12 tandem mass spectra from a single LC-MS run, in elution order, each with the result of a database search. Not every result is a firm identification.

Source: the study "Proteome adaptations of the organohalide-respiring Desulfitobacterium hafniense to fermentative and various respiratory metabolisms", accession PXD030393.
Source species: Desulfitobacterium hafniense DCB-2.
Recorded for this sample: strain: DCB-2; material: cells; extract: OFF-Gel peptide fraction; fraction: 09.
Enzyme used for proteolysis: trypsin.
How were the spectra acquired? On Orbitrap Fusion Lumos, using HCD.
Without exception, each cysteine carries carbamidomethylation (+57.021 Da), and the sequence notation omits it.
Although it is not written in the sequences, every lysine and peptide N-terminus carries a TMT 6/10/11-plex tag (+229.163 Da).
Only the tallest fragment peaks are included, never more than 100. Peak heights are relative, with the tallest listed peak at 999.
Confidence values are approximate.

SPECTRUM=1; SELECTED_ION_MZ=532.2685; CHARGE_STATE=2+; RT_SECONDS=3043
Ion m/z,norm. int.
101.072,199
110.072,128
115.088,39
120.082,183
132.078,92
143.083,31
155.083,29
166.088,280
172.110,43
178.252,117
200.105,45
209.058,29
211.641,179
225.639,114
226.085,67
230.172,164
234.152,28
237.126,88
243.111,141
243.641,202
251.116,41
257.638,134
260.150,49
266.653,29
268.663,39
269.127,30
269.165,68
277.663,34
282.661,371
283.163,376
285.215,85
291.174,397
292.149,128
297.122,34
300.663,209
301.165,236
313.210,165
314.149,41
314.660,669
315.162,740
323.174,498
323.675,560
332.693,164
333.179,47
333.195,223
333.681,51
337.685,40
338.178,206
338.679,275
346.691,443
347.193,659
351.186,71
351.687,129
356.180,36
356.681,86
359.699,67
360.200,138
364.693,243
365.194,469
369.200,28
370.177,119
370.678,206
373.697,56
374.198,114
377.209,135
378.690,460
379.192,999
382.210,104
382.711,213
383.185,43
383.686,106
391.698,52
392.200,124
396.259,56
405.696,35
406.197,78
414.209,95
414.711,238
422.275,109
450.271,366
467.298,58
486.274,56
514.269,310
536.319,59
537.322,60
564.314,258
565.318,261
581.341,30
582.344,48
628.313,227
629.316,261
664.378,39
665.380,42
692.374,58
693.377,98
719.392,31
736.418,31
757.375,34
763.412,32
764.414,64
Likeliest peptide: M(ox)HNQAAF (prob. 0.70) / other (prob. 0.30)
Annotated peaks: 166.088 y1, 237.126 y2, 377.209 b1, 514.269 b2, 628.313 b3, 378.690 b4++, 414.209 b5++, 450.271 b2-CH4SO, 564.314 b3-CH4SO, 692.374 b4-CH4SO, 370.177 b4-NH3++, 763.412 b5-CH4SO, 405.696 b5-NH3++, 486.274 a2, 101.072 imm. Q, 110.072 imm. H, 120.082 imm. F, 230.172 tag ion

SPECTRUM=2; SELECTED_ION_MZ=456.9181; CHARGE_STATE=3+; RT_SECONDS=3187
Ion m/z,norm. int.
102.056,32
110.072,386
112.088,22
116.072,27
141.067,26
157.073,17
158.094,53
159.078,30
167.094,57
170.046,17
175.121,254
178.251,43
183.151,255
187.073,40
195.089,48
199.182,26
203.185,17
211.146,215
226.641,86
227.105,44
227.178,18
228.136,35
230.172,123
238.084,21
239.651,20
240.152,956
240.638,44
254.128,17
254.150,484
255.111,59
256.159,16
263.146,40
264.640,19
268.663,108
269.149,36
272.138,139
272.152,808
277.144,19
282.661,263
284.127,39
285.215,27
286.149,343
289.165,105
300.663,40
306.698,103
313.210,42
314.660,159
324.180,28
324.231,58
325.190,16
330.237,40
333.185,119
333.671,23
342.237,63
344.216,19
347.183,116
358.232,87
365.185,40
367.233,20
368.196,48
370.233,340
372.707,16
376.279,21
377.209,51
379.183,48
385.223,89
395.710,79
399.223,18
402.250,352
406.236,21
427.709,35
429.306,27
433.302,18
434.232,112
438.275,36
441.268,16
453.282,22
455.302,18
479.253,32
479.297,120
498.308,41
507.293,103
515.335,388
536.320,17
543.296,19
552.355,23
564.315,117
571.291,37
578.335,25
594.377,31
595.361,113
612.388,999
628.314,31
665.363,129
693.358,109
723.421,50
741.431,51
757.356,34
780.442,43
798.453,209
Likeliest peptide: M(ox)GHGEPLLNR (prob. 0.99)
Annotated peaks: 175.121 y1, 289.165 y2, 402.250 y3, 515.335 y4, 612.388 y5, 306.698 y5++, 741.431 y6, 798.453 y7, 377.209 b1, 434.232 b2, 571.291 b3, 286.149 b3++, 628.314 b4, 314.660 b4++, 757.356 b5, 379.183 b5++, 427.709 b6++, 158.094 y1-NH3, 272.138 y2-NH3, 385.223 y3-NH3, 498.308 y4-NH3, 595.361 y5-NH3, 723.421 y6-H2O, 780.442 y7-H2O, 370.233 b2-CH4SO, 507.293 b3-CH4SO, 277.144 b3-H2O++, 564.315 b4-CH4SO, 693.358 b5-CH4SO, 406.236 a2, 543.296 a3, 159.078 internal GE-CO, 167.094 internal GH-CO, 183.151 internal PL-CO, 187.073 internal GE, 195.089 internal GH, 199.182 internal LL-CO, 211.146 internal PL, 227.105 internal EP, 227.178 internal LL, 228.136 internal LN, 284.127 internal GEP, 324.231 internal PLL, 438.275 internal PLLN, 102.056 imm. E, 110.072 imm. H, 112.088 imm. R-NH3, 230.172 tag ion

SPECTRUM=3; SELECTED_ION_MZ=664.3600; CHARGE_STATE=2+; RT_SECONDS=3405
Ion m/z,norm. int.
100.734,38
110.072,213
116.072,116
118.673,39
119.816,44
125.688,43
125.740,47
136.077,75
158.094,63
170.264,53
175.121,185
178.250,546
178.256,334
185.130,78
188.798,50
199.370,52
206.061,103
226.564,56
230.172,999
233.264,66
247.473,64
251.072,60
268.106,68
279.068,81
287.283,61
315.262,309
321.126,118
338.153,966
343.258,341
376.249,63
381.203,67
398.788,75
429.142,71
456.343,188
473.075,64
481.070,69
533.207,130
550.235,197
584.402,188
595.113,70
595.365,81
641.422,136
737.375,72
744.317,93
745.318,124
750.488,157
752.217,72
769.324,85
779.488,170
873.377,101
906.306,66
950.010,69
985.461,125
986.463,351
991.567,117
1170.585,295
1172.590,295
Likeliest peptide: ILQGHPDM(diox)R (prob. 0.90)
Annotated peaks: 175.121 y1, 338.153 y2, 550.235 y4, 744.317 y6, 985.461 y8, 343.258 b1, 456.343 b2, 584.402 b3, 641.422 b4, 158.094 y1-NH3, 321.126 y2-NH3, 533.207 y4-NH3, 315.262 a1, 110.072 imm. H, 230.172 tag ion

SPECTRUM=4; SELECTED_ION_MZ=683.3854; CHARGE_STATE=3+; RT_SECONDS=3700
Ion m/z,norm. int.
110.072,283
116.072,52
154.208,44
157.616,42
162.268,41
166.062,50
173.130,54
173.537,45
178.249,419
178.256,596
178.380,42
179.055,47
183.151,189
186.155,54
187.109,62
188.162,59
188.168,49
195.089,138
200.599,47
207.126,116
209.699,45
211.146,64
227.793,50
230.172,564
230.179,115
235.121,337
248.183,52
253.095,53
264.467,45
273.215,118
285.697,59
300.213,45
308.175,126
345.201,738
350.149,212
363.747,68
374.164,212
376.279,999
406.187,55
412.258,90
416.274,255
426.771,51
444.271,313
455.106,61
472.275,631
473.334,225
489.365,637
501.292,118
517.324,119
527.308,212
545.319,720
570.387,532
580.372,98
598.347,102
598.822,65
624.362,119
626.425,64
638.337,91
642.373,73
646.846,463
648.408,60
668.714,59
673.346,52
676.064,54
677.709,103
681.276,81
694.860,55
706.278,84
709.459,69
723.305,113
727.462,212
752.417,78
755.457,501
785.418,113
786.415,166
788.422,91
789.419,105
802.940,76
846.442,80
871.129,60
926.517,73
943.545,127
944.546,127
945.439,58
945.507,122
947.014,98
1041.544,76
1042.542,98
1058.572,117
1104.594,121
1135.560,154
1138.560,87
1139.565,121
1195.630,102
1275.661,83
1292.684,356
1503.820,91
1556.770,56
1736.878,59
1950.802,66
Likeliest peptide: DVTPIPHN(deam)GCRPPK via the M+1 peak (prob. 0.90)
Annotated peaks: 376.279 y1, 473.334 y2, 570.387 y3, 285.697 y3++, 363.747 y4++, 943.545 y6, 472.275 y6++, 1058.572 y7, 1195.630 y8, 1292.684 y9, 646.846 y9++, 345.201 b1, 444.271 b2, 545.319 b3, 642.373 b4, 755.457 b5, 1104.594 b8, 709.459 y4-NH3, 926.517 y6-NH3, 1041.544 y7-NH3, 1275.661 y9-NH3, 638.337 y9-NH3++, 527.308 b3-H2O, 624.362 b4-H2O, 416.274 a2, 517.324 a3, 727.462 a5, 183.151 internal PI-CO, 207.126 internal PH-CO, 211.146 internal PI, 235.121 internal PH, 253.095 internal HN(deam), 350.149 internal PHN(deam), 374.164 internal GCR, 723.305 internal PHN(deam)GCR, 110.072 imm. H, 230.172 tag ion, 944.546 y6 iso1, 1042.542 y7-NH3 iso1

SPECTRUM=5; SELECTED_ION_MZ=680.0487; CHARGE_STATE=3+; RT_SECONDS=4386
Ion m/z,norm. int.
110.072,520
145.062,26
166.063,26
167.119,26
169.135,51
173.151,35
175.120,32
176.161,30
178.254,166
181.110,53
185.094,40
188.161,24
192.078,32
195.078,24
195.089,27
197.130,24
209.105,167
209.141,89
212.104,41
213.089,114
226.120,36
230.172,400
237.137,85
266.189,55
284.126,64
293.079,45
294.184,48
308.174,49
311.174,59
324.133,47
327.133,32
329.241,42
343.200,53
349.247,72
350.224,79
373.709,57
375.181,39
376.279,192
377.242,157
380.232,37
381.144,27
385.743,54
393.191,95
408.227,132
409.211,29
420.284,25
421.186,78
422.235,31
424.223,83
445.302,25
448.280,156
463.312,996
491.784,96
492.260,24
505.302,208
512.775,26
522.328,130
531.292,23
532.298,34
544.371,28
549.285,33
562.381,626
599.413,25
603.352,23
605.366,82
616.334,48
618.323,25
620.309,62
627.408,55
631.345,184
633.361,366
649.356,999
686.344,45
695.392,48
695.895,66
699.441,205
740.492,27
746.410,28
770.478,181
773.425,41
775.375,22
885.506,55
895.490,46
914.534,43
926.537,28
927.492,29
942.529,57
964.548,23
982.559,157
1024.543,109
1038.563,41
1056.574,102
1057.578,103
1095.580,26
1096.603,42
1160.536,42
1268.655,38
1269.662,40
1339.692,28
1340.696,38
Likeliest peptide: FAGQP(ox)PVNPDAHVSK (prob. 0.65) / other (prob. 0.35)
Annotated peaks: 376.279 y1, 463.312 y2, 562.381 y3, 699.441 y4, 350.224 y4++, 770.478 y5, 385.743 y5++, 885.506 y6, 982.559 y7, 491.784 y7++, 1096.603 y8, 377.242 b1, 448.280 b2, 505.302 b3, 633.361 b4, 746.410 b5, 942.529 b7, 1056.574 b8, 1268.655 b10, 1339.692 b11, 445.302 y2-H2O, 544.371 y3-H2O, 964.548 y7-H2O, 616.334 b4-NH3, 1038.563 b8-H2O, 349.247 a1, 420.284 a2, 605.366 a4, 914.534 a7, 169.135 internal PV-CO, 181.110 internal AH-CO, 185.094 internal PD-CO, 197.130 internal PV, 209.105 internal AH, 209.141 internal HV-CO, 212.104 internal NP, 213.089 internal PD, 237.137 internal HV, 284.126 internal PDA, 308.174 internal AHV, 311.174 internal PVN, 324.133 internal DAH, 327.133 internal NPD, 408.227 internal PVNP, 421.186 internal PDAH, 424.223 internal P(ox)PVN, 110.072 imm. H, 230.172 tag ion, 1057.578 b8 iso1, 1269.662 b10 iso1, 1340.696 b11 iso1

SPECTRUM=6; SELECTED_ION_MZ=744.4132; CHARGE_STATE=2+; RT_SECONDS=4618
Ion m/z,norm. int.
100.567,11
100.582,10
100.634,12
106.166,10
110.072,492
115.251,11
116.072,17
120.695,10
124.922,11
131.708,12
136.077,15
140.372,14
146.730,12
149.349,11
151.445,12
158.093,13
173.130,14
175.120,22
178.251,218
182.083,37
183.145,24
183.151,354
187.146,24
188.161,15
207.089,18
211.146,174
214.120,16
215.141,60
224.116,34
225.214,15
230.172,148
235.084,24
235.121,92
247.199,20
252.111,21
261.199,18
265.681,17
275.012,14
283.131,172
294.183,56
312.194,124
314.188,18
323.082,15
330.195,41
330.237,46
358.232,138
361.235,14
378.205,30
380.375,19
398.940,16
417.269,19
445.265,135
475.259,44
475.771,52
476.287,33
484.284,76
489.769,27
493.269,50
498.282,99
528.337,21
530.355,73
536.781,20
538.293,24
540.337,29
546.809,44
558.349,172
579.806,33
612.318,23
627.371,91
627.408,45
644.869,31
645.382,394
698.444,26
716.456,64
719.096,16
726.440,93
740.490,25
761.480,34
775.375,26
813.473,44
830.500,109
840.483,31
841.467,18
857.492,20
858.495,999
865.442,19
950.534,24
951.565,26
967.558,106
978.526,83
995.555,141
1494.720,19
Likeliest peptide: QSISVNHPLTY (prob. 0.99)
Annotated peaks: 182.083 y1, 283.131 y2, 493.269 y4, 358.232 b1, 445.265 b2, 558.349 b3, 645.382 b4, 858.495 b6, 995.555 b7, 498.282 b7++, 546.809 b8++, 378.205 y3-H2O, 475.259 y4-H2O, 612.318 y5-H2O, 540.337 b3-H2O, 627.371 b4-H2O, 726.440 b5-H2O, 840.483 b6-H2O, 841.467 b6-NH3, 978.526 b7-NH3, 489.769 b7-NH3++, 538.293 b8-NH3++, 644.869 b10-H2O++, 330.237 a1, 417.269 a2, 530.355 a3, 830.500 a6, 967.558 a7, 183.151 internal PL-CO, 187.146 internal LT-CO, 211.146 internal PL, 214.120 internal VN, 215.141 internal LT, 224.116 internal NH-CO, 235.121 internal HP, 252.111 internal NH, 294.183 internal PLT-H2O, 312.194 internal PLT, 110.072 imm. H, 136.077 imm. Y, 230.172 tag ion

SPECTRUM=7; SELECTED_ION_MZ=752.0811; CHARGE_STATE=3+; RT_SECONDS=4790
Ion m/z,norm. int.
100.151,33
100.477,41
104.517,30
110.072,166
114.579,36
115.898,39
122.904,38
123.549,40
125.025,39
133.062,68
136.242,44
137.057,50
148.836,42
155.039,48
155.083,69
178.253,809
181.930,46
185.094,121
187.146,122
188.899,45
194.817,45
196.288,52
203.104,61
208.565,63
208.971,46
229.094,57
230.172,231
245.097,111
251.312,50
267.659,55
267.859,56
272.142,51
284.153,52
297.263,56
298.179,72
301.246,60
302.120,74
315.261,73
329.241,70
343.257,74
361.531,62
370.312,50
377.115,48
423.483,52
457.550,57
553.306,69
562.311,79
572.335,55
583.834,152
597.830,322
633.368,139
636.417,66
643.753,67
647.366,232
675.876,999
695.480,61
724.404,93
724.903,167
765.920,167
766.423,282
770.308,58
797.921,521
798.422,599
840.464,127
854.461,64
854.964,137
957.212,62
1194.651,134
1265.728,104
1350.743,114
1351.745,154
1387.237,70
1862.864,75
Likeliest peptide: IHRPSDTSAVGPM(ox)LVTTLN (prob. 0.98)
Annotated peaks: 133.062 y1, 343.257 b1, 636.417 b3, 562.311 b8++, 1194.651 b9, 597.830 b9++, 647.366 b10++, 1350.743 b11, 675.876 b11++, 724.404 b12++, 797.921 b13++, 854.461 b14++, 553.306 b8-H2O++, 315.261 a1, 302.120 internal GPM(ox), 110.072 imm. H, 230.172 tag ion, 798.422 b13++ iso1, 1351.745 b11 iso1

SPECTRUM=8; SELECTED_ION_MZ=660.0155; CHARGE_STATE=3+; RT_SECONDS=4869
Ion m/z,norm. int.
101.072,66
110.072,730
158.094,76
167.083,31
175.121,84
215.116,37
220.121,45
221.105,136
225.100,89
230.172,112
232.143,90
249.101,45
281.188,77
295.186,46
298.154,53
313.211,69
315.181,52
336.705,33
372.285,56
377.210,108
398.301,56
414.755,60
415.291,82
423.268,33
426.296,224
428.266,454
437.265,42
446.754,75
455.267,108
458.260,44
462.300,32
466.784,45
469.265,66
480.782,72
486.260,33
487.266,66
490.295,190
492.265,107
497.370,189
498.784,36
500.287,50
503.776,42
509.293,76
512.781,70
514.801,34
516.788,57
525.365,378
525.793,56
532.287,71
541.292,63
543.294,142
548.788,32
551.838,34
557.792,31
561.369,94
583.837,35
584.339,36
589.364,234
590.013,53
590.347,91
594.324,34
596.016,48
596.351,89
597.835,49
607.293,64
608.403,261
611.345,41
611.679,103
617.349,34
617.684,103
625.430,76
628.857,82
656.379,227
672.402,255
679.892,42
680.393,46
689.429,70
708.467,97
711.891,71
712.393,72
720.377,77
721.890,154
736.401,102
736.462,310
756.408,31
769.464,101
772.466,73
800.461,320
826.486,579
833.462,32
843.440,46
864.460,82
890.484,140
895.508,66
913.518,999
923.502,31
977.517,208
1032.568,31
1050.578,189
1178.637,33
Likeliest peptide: M(diox)LVMQHSGLLDLM(ox)GR (prob. 0.40) / MLVM(diox)QHSGLLDLM(ox)GR (prob. 0.30) / other (prob. 0.30)
Too few site-determining ions to place the modification firmly.
Annotated peaks, taking the likeliest candidate: 175.121 y1, 232.143 y2, 492.265 y4, 607.293 y5, 720.377 y6, 833.462 y7, 890.484 y8, 977.517 y9, 557.792 y10++, 736.401 b4, 864.460 b5, 158.094 y1-NH3, 215.116 y2-NH3, 315.181 y3-CH4SO, 428.266 y4-CH4SO, 543.294 y5-CH4SO, 656.379 y6-CH4SO, 769.464 y7-CH4SO, 826.486 y8-CH4SO, 913.518 y9-CH4SO, 1050.578 y10-CH4SO, 525.793 y10-CH4SO++, 548.788 y10-H2O++, 1178.637 y11-CH4SO, 101.072 imm. Q, 110.072 imm. H, 230.172 tag ion

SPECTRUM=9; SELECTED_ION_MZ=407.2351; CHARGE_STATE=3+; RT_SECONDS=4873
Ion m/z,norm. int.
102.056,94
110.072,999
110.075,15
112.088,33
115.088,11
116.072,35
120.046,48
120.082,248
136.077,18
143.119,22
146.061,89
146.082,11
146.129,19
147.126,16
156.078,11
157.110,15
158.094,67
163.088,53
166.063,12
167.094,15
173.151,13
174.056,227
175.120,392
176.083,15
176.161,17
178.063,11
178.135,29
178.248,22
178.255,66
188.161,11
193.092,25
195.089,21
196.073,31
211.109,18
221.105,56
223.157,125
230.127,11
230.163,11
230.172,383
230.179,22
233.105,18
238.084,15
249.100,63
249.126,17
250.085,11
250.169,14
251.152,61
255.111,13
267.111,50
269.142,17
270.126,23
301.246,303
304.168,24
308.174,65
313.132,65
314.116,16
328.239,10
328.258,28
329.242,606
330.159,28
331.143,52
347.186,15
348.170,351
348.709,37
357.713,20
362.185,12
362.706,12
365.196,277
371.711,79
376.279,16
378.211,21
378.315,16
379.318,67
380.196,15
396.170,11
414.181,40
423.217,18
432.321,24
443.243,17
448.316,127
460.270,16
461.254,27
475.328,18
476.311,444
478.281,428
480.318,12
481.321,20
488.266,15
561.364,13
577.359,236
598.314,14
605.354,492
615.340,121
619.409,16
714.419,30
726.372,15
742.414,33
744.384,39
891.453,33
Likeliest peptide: VFEHIW(kyn)R (prob. 0.90)
Annotated peaks: 175.120 y1, 365.196 y2, 478.281 y3, 615.340 y4, 308.174 y4++, 744.384 y5, 891.453 y6, 329.242 b1, 476.311 b2, 605.354 b3, 742.414 b4, 371.711 b4++, 157.110 y1-H2O, 158.094 y1-NH3, 347.186 y2-H2O, 348.170 y2-NH3, 460.270 y3-H2O, 461.254 y3-NH3, 598.314 y4-NH3, 726.372 y5-H2O, 362.706 b4-H2O++, 301.246 a1, 448.316 a2, 577.359 a3, 714.419 a4, 223.157 internal HI-CO, 249.100 internal EH-H2O, 251.152 internal HI, 267.111 internal EH, 304.168 internal IW(kyn), 362.185 internal EHI-H2O, 380.196 internal EHI, 396.170 internal FEH-H2O, 414.181 internal FEH, 102.056 imm. E, 110.072 imm. H, 112.088 imm. R-NH3, 120.082 imm. F, 230.172 tag ion

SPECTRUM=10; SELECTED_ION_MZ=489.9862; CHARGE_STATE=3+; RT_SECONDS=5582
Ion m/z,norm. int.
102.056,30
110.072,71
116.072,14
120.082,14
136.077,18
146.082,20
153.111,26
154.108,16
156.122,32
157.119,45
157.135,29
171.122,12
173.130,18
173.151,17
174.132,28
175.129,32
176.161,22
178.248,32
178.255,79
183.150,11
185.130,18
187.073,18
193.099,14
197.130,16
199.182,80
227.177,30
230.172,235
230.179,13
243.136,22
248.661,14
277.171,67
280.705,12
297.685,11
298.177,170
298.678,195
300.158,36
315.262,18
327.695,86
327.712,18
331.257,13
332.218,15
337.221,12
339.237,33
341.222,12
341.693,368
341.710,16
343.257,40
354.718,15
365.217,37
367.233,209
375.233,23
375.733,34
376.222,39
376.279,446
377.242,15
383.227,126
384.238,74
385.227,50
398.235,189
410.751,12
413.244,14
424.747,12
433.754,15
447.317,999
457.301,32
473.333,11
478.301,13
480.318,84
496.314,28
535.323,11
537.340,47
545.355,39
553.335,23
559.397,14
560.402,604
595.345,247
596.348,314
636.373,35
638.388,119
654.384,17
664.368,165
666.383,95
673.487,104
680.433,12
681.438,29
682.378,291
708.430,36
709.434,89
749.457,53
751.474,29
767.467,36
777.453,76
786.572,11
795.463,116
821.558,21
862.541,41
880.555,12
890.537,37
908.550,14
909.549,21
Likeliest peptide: H(ox)IGELLLAK (prob. 0.75) / other (prob. 0.25)
Annotated peaks: 376.279 y1, 447.317 y2, 560.402 y3, 280.705 y3++, 673.487 y4, 786.572 y5, 383.227 b1, 496.314 b2, 248.661 b2++, 553.335 b3, 277.171 b3++, 682.378 b4, 341.693 b4++, 795.463 b5, 398.235 b5++, 908.550 b6, 478.301 b2-H2O, 535.323 b3-H2O, 664.368 b4-H2O, 777.453 b5-H2O, 890.537 b6-H2O, 654.384 a4, 767.467 a5, 880.555 a6, 157.135 internal LA-CO, 185.130 internal LA, 187.073 internal GE, 199.182 internal LL-CO, 227.177 internal LL, 243.136 internal EL, 300.158 internal IGE, 413.244 internal IGEL, 102.056 imm. E, 110.072 imm. H, 230.172 tag ion

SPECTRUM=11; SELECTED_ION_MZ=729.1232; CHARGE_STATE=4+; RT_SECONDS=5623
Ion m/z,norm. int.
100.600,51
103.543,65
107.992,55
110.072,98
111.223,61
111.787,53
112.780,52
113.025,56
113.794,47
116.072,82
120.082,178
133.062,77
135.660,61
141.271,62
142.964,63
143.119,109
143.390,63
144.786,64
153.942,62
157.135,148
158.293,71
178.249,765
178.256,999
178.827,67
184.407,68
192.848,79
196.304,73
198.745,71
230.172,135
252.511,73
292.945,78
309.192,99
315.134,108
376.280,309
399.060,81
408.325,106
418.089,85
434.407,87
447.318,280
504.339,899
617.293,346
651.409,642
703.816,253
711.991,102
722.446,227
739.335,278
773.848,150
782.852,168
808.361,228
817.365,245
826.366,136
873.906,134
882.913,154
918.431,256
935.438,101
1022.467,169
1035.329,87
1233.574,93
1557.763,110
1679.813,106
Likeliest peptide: TCGVCAGSHGW(kyn)ASSLALDQAFGAK (prob. 0.85) / other (prob. 0.15)
Annotated peaks: 376.280 y1, 447.318 y2, 504.339 y3, 651.409 y4, 722.446 y5, 935.438 b7, 1022.467 b8, 703.816 b11++, 739.335 b12++, 782.852 b13++, 826.366 b14++, 882.913 b15++, 918.431 b16++, 773.848 b13-H2O++, 817.365 b14-H2O++, 873.906 b15-H2O++, 315.134 internal DQA, 110.072 imm. H, 120.082 imm. F, 230.172 tag ion

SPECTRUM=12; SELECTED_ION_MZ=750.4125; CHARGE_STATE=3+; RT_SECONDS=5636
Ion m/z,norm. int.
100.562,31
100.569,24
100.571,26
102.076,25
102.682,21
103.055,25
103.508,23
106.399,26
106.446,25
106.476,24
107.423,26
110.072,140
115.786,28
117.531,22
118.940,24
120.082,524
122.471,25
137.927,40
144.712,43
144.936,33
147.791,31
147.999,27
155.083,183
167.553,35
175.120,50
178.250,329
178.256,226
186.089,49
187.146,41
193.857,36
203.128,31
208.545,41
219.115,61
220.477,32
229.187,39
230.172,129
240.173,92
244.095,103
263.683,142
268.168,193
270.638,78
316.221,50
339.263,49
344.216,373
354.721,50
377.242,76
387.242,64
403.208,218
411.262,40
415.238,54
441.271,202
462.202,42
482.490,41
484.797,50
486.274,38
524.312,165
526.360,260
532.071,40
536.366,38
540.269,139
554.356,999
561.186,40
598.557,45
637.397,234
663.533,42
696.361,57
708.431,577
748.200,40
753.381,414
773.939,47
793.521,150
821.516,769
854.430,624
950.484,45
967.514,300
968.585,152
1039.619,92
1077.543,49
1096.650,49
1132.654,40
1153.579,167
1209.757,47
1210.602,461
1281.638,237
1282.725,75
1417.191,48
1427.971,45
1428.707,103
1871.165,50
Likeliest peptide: NPIPGLFAGGEITGGVHGGNR (prob. 0.99)
Annotated peaks: 175.120 y1, 403.208 y4, 540.269 y5, 270.638 y5++, 696.361 y7, 753.381 y8, 854.430 y9, 967.514 y10, 1153.579 y12, 1210.602 y13, 1281.638 y14, 1428.707 y15, 344.216 b1, 441.271 b2, 554.356 b3, 708.431 b5, 821.516 b6, 968.585 b7, 1039.619 b8, 1096.650 b9, 950.484 y10-NH3, 316.221 a1, 526.360 a3, 793.521 a6, 155.083 internal PG, 186.089 internal AGG, 219.115 internal FA, 244.095 internal GGE, 268.168 internal IPG, 415.238 internal PGLF, 486.274 internal PGLFA, 110.072 imm. H, 120.082 imm. F, 230.172 tag ion